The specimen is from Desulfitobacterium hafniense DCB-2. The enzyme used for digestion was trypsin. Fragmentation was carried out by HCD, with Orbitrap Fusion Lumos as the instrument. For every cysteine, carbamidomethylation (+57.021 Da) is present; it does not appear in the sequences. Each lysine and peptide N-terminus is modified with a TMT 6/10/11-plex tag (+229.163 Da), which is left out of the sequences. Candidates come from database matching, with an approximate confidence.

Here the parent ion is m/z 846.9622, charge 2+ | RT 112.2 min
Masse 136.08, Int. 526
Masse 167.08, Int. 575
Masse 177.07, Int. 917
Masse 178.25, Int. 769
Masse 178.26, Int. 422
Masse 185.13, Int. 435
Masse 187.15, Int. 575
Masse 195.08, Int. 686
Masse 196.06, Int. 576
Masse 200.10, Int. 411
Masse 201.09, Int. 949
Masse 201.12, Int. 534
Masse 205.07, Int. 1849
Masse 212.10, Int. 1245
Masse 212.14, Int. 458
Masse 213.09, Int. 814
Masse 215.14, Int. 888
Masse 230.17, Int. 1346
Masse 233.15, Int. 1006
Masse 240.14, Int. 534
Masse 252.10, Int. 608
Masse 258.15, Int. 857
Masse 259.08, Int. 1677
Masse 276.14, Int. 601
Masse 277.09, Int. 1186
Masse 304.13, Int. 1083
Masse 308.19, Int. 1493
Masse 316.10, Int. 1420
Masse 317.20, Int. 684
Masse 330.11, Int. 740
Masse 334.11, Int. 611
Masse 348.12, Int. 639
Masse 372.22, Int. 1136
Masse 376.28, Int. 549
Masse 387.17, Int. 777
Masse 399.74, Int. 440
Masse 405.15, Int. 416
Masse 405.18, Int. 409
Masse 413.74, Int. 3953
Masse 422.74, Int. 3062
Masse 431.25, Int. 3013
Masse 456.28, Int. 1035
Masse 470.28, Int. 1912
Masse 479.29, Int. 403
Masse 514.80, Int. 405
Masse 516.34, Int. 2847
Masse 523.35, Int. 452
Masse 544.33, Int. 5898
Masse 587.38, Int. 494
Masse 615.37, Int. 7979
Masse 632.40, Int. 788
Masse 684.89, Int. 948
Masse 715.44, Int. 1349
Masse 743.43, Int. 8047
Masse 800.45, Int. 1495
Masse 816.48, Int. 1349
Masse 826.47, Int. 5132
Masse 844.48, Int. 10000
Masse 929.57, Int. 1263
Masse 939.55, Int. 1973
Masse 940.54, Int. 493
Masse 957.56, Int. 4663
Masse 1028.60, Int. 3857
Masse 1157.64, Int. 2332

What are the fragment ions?
y2+ +TL at 233.15; b1+ +S at 317.20; b2+ +N at 431.25; b3+ +I at 544.33; b4+ +A at 615.37; b5+ +Q at 743.43; b6+ +T at 844.48; b7+ +L at 957.56; b8+ +A at 1028.60; b9+ +E at 1157.64; y2-H2O+ at 215.14; b6-H2O+ at 826.47; b7-H2O+ at 939.55; b7-NH3+ at 940.54; a3+ at 516.34; a4+ at 587.38; a5+ at 715.44; a6+ at 816.48; a7+ at 929.57; int. M(ox)G-CO at 177.07; int. IA at 185.13; int. AQ at 200.10; int. AE at 201.09; int. VT at 201.12; int. M(ox)G at 205.07; int. GVT-H2O at 240.14; int. GVT at 258.15; int. EM(ox)-H2O at 259.08; int. EM(ox) at 277.09; int. M(ox)GV at 304.13; int. EM(ox)G-H2O at 316.10; int. AEM(ox)-H2O at 330.11; int. EM(ox)G at 334.11; int. AEM(ox) at 348.12; int. AEM(ox)G at 405.15; int. M(ox)GVT at 405.18; cleaved tag at 230.17

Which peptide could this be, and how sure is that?
SNIAQTLAEM(ox)GVTL [0.99]

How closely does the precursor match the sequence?
The computed m/z is 846.9556; the error is therefore +7.8 ppm.

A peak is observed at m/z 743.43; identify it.
The signal at m/z 743.43 is annotated b5+: the first 5 residues (SNIAQ), charge 1+.